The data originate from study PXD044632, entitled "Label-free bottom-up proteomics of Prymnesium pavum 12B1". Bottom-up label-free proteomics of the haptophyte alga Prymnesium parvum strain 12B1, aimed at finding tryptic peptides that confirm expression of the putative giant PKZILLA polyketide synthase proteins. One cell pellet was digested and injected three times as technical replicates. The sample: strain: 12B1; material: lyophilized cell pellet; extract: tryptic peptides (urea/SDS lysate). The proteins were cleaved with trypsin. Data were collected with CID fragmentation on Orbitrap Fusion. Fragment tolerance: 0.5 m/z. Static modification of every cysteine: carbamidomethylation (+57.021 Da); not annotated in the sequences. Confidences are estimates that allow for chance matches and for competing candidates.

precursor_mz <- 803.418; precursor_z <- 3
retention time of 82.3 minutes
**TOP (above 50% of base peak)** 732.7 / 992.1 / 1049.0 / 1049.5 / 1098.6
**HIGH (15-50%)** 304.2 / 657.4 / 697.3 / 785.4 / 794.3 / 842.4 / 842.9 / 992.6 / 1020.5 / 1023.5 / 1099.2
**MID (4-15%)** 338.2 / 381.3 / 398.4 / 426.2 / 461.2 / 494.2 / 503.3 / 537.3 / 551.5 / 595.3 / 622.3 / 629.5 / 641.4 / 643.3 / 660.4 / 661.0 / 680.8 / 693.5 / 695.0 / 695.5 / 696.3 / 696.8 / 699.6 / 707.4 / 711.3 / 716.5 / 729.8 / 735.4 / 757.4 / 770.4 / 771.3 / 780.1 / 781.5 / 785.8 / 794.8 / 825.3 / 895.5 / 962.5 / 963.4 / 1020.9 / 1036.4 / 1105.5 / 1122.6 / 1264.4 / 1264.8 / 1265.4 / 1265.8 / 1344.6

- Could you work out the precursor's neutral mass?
  Evaluating 3 × (m/z − 1.00728) gives 2407.232 Da.

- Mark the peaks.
  y2 = 338.2 | y4 = 551.5 | y5 = 622.3 | y6 = 735.4 | y7 = 895.5 | y8 = 1023.5 | y9 = 1122.6 | y11 = 1264.8 | y13^2 = 729.8 | y15^2 = 842.9 | y17^3 = 629.5 | y18^2 = 992.1 | y19^2 = 1020.5 | y19^3 = 680.8 | y20^2 = 1049.0 | y21^2 = 1098.6 | y21^3 = 732.7 | y22^3 = 770.4 | b5 = 426.2 | b15^2 = 693.5 | b16^2 = 757.4 | y9-NH3 = 1105.5 | b8-H2O = 707.4 | y14^2 or a9 = 794.3

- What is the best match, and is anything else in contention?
  1) VLVGGPTTPQGHAAVQCLANVYR - firm